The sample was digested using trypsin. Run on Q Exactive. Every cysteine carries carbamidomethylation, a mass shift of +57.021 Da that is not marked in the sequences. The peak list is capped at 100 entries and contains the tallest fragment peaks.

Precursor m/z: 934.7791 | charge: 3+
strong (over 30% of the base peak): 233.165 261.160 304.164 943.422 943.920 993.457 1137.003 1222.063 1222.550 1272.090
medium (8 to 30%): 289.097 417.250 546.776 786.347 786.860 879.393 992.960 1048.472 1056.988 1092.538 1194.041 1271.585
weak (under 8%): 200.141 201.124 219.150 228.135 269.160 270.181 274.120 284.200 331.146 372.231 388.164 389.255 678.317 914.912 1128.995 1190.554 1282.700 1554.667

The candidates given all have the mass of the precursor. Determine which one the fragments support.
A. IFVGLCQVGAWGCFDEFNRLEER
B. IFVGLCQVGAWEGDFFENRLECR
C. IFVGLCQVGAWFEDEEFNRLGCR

Answer: A

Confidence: almost certain, 99%
Fragment matches: 200.141 internal QV-CO | 228.135 internal QV | 233.165 a2 | 261.160 b2 | 270.181 internal VGL | 289.097 internal CQ | 304.164 y2 | 331.146 internal GLC | 388.164 internal CQV | 389.255 a4 | 417.250 b4 | 546.776 y8²⁺ | 786.347 y12²⁺ | 879.393 y13²⁺ | 914.912 y14²⁺ | 943.422 y15²⁺ | 943.920 y15²⁺ iso1 | 992.960 y16²⁺ | 993.457 y16²⁺ iso1 | 1048.472 y17-NH3²⁺ | 1056.988 y17²⁺ | 1092.538 y8 | 1137.003 y18²⁺ | 1190.554 y9-NH3 | 1222.063 y20²⁺ | 1271.585 y21²⁺ | 1272.090 y21²⁺ iso1 | 1554.667 y12-NH3